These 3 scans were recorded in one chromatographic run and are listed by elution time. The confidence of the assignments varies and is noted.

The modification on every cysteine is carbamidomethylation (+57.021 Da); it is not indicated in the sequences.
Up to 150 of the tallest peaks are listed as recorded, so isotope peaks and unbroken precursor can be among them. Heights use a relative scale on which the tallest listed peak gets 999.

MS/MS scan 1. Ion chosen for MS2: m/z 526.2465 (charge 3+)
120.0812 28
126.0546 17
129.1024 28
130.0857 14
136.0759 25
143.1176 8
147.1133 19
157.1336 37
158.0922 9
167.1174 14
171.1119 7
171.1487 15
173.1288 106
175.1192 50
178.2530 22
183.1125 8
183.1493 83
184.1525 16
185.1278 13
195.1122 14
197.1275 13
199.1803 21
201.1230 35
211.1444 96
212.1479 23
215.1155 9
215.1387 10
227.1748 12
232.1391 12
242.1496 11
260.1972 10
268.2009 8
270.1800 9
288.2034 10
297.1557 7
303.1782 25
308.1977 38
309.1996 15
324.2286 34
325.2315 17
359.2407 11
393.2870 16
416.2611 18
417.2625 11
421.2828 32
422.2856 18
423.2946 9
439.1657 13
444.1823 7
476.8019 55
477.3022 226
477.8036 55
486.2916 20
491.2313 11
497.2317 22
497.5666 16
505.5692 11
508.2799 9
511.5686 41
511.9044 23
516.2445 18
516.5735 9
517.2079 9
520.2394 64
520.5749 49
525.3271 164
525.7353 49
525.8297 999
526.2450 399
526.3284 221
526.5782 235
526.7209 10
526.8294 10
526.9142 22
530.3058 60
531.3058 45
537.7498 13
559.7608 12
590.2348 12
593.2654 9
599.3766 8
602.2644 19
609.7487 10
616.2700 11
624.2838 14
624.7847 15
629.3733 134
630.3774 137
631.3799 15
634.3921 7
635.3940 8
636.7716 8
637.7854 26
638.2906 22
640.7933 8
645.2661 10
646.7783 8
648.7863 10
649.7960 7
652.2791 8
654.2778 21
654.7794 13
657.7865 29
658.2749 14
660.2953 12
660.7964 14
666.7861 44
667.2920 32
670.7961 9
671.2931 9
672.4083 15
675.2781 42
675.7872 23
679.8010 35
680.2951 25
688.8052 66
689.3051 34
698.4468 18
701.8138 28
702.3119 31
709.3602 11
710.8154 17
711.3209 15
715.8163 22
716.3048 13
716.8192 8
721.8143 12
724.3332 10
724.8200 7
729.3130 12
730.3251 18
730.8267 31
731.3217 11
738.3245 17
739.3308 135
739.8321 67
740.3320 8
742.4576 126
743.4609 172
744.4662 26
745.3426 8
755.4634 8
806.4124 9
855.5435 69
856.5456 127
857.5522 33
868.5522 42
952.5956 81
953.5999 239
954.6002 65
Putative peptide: none found

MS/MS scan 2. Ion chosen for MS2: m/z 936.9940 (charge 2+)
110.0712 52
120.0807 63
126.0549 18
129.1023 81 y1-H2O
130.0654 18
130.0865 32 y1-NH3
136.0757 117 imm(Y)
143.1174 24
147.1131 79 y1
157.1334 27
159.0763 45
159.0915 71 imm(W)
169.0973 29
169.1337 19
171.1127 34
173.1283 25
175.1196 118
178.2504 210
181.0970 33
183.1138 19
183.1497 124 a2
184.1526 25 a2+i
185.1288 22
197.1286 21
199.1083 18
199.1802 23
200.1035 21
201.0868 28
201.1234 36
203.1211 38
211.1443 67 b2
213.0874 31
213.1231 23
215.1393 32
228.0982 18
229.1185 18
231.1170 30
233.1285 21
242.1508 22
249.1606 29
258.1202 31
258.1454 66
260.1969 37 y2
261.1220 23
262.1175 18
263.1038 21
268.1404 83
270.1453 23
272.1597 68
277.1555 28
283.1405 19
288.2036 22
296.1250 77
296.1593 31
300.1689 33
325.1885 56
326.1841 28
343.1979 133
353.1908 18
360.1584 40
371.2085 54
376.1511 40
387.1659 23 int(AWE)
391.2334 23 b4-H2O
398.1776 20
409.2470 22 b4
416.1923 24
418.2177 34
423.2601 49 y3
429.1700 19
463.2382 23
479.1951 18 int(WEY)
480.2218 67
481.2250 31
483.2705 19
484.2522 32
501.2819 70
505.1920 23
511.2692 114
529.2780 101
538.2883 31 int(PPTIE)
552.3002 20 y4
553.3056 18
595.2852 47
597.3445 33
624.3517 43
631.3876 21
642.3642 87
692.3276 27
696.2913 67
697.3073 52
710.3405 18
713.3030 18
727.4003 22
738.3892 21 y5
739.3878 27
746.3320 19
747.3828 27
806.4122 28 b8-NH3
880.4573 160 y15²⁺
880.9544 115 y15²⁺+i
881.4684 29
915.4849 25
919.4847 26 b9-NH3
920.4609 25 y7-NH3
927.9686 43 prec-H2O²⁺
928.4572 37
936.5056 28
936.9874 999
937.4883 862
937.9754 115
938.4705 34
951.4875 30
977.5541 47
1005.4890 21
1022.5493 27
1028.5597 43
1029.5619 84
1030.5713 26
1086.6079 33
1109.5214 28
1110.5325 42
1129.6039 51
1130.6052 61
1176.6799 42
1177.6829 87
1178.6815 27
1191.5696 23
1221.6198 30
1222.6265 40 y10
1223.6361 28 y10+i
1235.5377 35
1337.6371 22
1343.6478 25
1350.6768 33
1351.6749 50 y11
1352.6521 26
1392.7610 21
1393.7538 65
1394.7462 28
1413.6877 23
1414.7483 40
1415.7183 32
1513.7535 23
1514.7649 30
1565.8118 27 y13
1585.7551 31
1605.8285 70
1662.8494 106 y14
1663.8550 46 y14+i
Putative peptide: LPPTIEGN[Deamidated]LQAWEYLK
Assignment confidence: fair, 75%
Not ruled out: LPPTIEGNLQ[Deamidated]AWEYLK (speculative, 15%)
The site of the modification is ambiguous.
Protein match: Type I restriction enzyme endonuclease subunit (Moth_1670, Q2RHW7)

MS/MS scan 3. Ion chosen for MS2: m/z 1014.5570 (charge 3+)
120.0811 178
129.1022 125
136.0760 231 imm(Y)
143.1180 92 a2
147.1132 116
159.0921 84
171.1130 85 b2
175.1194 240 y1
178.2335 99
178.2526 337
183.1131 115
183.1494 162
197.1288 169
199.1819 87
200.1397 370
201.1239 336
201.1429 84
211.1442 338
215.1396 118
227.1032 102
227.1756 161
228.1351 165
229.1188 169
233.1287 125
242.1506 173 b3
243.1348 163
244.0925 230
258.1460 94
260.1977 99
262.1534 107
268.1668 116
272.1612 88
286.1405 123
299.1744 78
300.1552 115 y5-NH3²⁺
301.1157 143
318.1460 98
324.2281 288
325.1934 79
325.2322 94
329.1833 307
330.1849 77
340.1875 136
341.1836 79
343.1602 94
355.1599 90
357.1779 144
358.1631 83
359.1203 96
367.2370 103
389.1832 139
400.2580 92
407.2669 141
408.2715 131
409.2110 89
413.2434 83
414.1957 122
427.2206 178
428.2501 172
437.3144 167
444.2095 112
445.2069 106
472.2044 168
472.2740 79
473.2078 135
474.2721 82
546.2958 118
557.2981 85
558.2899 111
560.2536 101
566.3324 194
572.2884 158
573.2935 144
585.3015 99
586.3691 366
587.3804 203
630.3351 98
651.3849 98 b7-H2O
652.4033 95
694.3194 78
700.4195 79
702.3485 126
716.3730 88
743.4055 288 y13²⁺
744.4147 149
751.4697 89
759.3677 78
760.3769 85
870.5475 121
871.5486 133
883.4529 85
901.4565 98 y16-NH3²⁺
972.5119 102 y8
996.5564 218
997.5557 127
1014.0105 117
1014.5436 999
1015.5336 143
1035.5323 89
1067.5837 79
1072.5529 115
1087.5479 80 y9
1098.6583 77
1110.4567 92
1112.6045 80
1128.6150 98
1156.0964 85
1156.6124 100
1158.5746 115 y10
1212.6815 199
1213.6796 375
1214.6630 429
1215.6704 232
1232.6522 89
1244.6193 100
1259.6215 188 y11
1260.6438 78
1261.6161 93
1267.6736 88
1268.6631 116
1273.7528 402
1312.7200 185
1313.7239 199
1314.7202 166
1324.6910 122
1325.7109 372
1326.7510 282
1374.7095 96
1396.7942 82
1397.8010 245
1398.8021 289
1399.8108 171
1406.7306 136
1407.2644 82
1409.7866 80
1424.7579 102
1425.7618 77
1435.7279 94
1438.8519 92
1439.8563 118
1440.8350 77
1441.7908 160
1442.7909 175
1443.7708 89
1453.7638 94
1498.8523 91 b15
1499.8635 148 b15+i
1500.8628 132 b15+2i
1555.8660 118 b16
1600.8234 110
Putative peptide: GIAQVSLNSGVPVIYGLITADNIEQAIER with an M+1 precursor
Assignment confidence: tentative, 40%
Not ruled out: LLSSDVNFKNLGLVIIDEEQRFGVAHK (speculative, 10%); other (tentative, 50%)
More than one sequence is compatible with the scan.

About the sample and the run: The material is from Moorella thermoacetica ATCC 39073. Sample details: strain: ATCC 39073. The proteins had been digested by trypsin. Precursors were fragmented using HCD; instrument: Orbitrap Fusion Lumos.